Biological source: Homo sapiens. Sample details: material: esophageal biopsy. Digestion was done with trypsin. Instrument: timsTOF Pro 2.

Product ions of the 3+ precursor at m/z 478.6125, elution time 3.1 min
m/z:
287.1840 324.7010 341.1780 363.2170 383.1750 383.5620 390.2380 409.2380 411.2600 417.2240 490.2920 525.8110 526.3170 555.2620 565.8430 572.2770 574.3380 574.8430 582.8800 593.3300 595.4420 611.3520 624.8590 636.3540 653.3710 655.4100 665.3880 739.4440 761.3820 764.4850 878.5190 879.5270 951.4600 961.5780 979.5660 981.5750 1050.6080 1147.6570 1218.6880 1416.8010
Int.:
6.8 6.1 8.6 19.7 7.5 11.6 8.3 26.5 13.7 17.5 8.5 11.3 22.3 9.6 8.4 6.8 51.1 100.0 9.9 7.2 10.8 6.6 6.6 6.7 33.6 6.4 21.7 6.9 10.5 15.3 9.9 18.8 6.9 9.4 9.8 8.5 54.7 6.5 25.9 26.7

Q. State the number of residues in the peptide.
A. It contains 14 residues.

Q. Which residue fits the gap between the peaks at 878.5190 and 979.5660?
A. A difference of 101.0470 is observed; it matches threonine (T), residue mass 101.0477.

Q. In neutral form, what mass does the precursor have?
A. 1432.816 Da, where the mass equals 3 times (m/z − 1.00728).

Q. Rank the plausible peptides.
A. KSAPATGGVKKPHR - almost certain, 99%

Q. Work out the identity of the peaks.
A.
ion	m/z
y5-NH3(2+)	324.7010
internal APAT	341.1780
y3	409.2380
y7(2+)	411.2600
y9(2+)	490.2920
y10(2+)	525.8110
y11(2+)	574.3380
y13(2+)	653.3710
y6	764.4850
y8	878.5190
y9-H2O	961.5780
y9	979.5660
y10	1050.6080
y11	1147.6570
y12	1218.6880